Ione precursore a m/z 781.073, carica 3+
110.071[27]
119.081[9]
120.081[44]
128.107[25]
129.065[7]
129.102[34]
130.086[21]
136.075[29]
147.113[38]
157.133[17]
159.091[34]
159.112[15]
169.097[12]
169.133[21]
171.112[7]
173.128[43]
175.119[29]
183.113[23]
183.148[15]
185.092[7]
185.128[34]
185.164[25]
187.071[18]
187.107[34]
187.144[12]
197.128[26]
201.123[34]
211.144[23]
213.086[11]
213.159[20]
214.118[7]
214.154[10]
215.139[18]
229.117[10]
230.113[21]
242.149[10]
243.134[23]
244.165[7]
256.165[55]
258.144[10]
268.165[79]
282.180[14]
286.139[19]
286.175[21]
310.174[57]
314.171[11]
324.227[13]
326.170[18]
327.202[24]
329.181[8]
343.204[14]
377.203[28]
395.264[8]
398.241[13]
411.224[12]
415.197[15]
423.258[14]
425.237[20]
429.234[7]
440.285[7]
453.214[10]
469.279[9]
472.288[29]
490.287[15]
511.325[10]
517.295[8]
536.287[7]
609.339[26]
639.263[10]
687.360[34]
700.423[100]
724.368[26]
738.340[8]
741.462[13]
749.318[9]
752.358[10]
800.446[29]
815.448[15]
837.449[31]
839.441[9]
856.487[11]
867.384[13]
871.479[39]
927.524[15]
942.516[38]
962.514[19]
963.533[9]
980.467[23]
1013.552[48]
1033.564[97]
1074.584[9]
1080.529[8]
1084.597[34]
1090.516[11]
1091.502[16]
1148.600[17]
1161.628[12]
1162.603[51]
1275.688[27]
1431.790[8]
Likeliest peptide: VTQIESDHGLIDPVLDWLYK - 99%
PTMs: none
Calculated mass: 2340.2002 Da
Share of listed intensity explained: 29%
Bonds covered: 12 of 19
Precursor neutral mass: 2340.197 Da
Peak labels:
- immonium H, 110.07
- y1-H2O, 129.10
- y1-NH3, 130.09
- immonium Y, 136.08
- y1, 147.11
- immonium W, 159.09
- a2, 173.13
- b2-H2O, 183.11
- b2, 201.12
- y2, 310.17
- internal IDP, 326.17
- b3, 329.18
- internal LDW, 415.20
- y3, 423.26
- b4-NH3, 425.24
- y8 2+, 517.30
- y4, 609.34
- y5, 724.37
- y6, 837.45
- y8, 1033.56
- b10, 1080.53
- y9, 1148.60
- y12, 1431.79

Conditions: Organisms in this study: Spodoptera frugiperda and Trichoplusia ni. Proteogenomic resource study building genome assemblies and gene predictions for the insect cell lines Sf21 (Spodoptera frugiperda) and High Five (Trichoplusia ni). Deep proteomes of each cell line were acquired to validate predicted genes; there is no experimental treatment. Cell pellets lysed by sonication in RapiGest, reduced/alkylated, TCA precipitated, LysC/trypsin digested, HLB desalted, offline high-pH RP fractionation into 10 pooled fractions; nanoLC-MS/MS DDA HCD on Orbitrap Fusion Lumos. Sample details: strain: Sf21; material: cells; extract: tryptic peptides, high pH reversed-phase prefractionated; method: MaxQuant Andromeda peak list, HCD FTMS. Cleaved with trypsin. Fragment peaks have been charge-reduced to 1+ wherever their charge could be determined.